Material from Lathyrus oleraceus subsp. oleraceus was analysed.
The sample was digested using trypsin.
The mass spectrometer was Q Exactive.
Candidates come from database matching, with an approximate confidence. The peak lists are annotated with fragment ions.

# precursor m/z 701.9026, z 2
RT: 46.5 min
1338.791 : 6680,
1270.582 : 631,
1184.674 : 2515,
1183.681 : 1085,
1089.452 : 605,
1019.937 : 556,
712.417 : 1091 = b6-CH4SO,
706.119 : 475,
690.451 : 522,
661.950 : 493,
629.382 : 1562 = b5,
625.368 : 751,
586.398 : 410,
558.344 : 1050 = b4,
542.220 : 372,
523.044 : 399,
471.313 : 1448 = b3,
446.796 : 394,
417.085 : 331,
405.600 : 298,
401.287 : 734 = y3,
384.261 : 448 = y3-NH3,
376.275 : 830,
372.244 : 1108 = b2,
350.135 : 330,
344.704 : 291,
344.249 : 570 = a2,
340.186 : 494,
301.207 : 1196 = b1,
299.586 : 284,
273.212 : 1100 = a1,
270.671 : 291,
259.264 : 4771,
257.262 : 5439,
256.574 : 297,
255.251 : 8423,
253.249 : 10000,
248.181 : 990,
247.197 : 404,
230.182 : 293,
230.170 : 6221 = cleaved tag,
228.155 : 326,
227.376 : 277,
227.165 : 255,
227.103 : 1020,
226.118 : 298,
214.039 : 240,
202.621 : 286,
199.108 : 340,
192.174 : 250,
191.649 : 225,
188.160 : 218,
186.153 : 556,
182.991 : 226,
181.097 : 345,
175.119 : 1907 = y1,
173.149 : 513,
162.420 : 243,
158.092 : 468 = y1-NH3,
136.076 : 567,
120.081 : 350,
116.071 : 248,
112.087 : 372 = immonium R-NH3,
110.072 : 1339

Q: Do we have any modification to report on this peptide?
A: Yes. To report: a TMT 6/10/11-plex tag on the N-terminus and oxidation on M6.

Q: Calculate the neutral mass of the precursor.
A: The value is 1401.791 Da, the product of (m/z − 1.00728) and 2.

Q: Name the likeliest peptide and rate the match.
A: [TMT6plex]-AAVSAM[Oxidation]PELLR, confident

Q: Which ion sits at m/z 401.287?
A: Ion y3 is the peak at m/z 401.287: the last 3 residues (LLR), charge 1+.

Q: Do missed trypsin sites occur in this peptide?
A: There are none.

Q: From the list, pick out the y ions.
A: y1 and y3.